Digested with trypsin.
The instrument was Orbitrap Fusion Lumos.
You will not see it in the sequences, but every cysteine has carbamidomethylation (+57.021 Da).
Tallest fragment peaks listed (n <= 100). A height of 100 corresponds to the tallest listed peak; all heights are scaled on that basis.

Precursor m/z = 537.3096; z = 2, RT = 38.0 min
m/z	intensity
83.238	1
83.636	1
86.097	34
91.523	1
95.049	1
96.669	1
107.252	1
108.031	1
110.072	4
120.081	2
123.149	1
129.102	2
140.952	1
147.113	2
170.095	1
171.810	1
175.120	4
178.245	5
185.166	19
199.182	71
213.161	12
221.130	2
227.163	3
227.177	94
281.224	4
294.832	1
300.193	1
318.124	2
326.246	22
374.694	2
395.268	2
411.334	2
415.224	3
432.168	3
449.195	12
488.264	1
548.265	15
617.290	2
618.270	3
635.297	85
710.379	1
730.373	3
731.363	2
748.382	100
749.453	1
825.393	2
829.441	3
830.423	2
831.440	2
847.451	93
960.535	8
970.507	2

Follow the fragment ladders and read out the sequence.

Precursor m/z 537.3096 at 2+ works out to 1072.605 Da neutral mass.

y series, reading in from the C-terminus, initial value water plus a proton (19.018):
y1 175.120: +156.102 = R
y3 449.195: +274.075 = a gap (could be C(+57.02) + N, in either order)
y4 548.265: +99.070 = V
y5 635.297: +87.032 = S
y6 748.382: +113.085 = L/I
y7 847.451: +99.069 = V
y8 960.535: +113.084 = L/I
End of the y ladder to MH+: 113.08 = L/I

We read the b series from the N-terminus, starting from a proton (1.007):
b2 227.177: +226.170 = a mass that would fit L/I + L/I
b3 326.246: +99.069 = V

That gives LLVLSV[gap 274.075]R; these steps do not settle the rest. Mass does not tell L from I, so L stands for either.

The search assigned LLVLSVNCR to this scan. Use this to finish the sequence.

The gap of 274.075 is NC[Carbamidomethyl], calculated 274.074.
The peptide's calculated mass is 1072.606 Da.

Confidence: confident, 99%
Peak assignments: 748.382 y6; 227.177 b2; 847.451 y7; 635.297 y5; 199.182 a2; 86.097 L/I immonium; 326.246 b3; 185.166 LV-CO internal; 548.265 y4; 213.161 LV internal; 449.195 y3; 960.535 y8; 175.120 y1; 432.168 y3-NH3; 415.224 y7-H2O++; 829.441 y7-H2O; 618.270 y5-NH3; 730.373 y6-H2O; 374.694 y6++; 318.124 y2-NH3; 830.423 y7-NH3; 617.290 y5-H2O; 300.193 VLS internal